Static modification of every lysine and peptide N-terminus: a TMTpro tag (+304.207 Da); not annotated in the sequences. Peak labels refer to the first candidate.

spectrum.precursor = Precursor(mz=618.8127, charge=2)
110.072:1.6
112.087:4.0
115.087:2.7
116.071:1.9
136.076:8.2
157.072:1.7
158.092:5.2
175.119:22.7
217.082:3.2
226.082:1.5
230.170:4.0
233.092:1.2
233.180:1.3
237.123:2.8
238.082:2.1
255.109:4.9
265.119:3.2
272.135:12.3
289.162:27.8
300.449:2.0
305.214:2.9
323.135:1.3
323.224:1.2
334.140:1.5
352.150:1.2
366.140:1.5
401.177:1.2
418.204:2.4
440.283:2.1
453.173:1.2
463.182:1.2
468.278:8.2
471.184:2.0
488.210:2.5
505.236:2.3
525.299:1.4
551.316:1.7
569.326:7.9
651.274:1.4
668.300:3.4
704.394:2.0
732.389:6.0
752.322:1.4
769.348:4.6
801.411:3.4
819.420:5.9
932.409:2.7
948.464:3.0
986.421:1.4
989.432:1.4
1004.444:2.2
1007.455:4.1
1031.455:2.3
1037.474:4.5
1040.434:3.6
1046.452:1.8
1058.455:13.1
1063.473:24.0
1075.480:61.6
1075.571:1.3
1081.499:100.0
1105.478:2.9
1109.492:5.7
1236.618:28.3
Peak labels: 175.119: y1 +R, 289.162: y2 +N, 418.204: y3 +E, 505.236: y4 +S, 668.300: y5 +Y, 769.348: y6 +T, 468.278: b1 +Y, 569.326: b2 +T, 732.389: b3 +Y, 819.420: b4 +S, 948.464: b5 +E, 158.092: y1-NH3, 272.135: y2-NH3, 401.177: y3-NH3, 488.210: y4-NH3, 651.274: y5-NH3, 752.322: y6-NH3, 551.316: b2-H2O, 801.411: b4-H2O, 440.283: a1, 704.394: a3, 1236.618: prec, 334.140: int(TYS-H2O), 352.150: int(TYS), 112.087: immonium R-NH3, 136.076: immonium Y, 305.214: whole tag
Leading candidate: YTYSENR
Assignment confidence: 99%
PTMs: only the fixed ones | Error: +0.1 ppm | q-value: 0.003 | Organism: Homo sapiens | Observed mass: 1235.611 Da | Peptide ends: one end was not made by the enzyme | Order taken from the database: none

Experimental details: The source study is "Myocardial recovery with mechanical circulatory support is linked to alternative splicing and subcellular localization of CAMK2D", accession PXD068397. This one is from Homo sapiens. The proteins underwent trypsin digestion. Instrument: Q Exactive HF-X. Peaks come from MaxQuant's processed lists, in which most multiply charged fragments are given as 1+.